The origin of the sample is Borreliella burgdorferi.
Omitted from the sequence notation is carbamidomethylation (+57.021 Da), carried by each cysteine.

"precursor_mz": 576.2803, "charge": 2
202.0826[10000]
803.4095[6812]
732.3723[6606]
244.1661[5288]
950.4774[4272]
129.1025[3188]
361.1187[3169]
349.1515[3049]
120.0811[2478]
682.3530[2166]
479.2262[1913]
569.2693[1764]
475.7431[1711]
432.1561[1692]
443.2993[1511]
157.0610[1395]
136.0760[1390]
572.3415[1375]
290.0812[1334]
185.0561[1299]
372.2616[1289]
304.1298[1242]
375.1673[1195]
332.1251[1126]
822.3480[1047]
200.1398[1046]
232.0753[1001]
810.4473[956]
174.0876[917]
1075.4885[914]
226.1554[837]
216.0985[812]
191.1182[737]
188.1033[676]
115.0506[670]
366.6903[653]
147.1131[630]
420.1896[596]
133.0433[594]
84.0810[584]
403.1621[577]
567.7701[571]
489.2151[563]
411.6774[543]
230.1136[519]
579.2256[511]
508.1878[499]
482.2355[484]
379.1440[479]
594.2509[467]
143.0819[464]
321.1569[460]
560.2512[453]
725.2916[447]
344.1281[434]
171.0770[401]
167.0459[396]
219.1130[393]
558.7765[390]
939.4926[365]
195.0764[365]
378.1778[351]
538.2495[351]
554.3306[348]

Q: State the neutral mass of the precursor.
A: From (m/z − 1.00728) × 2 we get 1150.546 Da.

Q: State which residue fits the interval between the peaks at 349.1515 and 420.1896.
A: The separation is 71.0381, consistent with alanine (A) at residue mass 71.0371.

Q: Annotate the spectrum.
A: 147.11: y1+, 244.17: y2+, 372.26: y3+, 443.30: y4+, 572.34: y5+, 732.37: y6+, 366.69: y6++, 803.41: y7+, 950.48: y8+, 475.74: y8++, 202.08: b2+, 349.15: b3+, 420.19: b4+, 129.10: y1-H2O+, 226.16: y2-H2O+, 554.33: y5-H2O+, 185.06: b2-NH3+, 332.13: b3-NH3+, 403.16: b4-NH3+, 174.09: a2+, 321.16: a3+, 567.77: prec-NH3++, 191.12: int(FA-CO), 200.14: int(AK), 219.11: int(FA), 232.08: int(AC), 290.08: int(CE), 361.12: int(ACE), 379.14: int(FAC), 432.16: int(ACEA), 489.22: int(CEAK), 508.19: int(FACE), 84.08: imm. K-NH3, 120.08: imm. F, 133.04: imm. C(cam)

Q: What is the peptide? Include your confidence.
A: SNFACEAKPK
How sure: very high

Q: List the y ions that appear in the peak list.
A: y1, y2, y3, y4, y5, y6, y7 and y8.

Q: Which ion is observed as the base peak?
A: That peak, m/z 202.0826, is b2+: the first 2 residues (SN), charge 1+.